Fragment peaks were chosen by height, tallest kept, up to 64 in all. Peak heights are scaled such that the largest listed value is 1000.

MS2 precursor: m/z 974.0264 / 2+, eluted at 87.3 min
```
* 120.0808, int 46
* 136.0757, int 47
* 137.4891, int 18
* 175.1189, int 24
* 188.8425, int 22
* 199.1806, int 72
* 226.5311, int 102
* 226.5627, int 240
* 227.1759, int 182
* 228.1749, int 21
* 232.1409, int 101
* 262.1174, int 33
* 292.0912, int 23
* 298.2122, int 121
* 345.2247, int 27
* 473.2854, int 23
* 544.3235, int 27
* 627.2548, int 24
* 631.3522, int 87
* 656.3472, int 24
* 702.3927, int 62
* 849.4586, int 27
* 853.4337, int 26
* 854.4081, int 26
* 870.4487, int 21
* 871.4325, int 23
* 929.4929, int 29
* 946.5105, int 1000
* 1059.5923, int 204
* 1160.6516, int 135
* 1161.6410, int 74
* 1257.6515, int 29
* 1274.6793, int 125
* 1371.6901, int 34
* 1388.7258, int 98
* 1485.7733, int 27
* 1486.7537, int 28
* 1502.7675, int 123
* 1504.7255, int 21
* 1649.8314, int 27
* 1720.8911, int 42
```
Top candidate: LLAFNNNTLPFASAQIGR
Est. probability: 99%
PTMs: none | Molecular formula: C88H139N25O25 | Precursor error: +0.4 ppm | Matched intensity: 80% | Bond coverage: 16 of 17 | Precursor neutral mass: 1946.038 Da
Peak identities: 120.0808 [Imm-F], 175.1189 [y1], 199.1806 [a2], 227.1759 [b2], 232.1409 [y2], 262.1174 [int FN], 298.2122 [b3], 345.2247 [y3], 473.2854 [y4], 544.3235 [y5], 631.3522 [y6], 656.3472 [b6-NH3], 702.3927 [y7], 849.4586 [y8], 870.4487 [b8-H2O], 871.4325 [b8-NH3], 929.4929 [y9-NH3], 946.5105 [y9], 1059.5923 [y10], 1160.6516 [y11], 1257.6515 [y12-NH3], 1274.6793 [y12], 1371.6901 [y13-NH3], 1388.7258 [y13], 1502.7675 [y14], 1649.8314 [y15], 1720.8911 [y16]

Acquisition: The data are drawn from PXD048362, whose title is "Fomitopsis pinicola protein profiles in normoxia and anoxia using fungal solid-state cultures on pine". This sample is of Fomitopsis pinicola origin. Proteins were subjected to digestion with trypsin. The experiment used Orbitrap Exploris 480 as its mass spectrometer.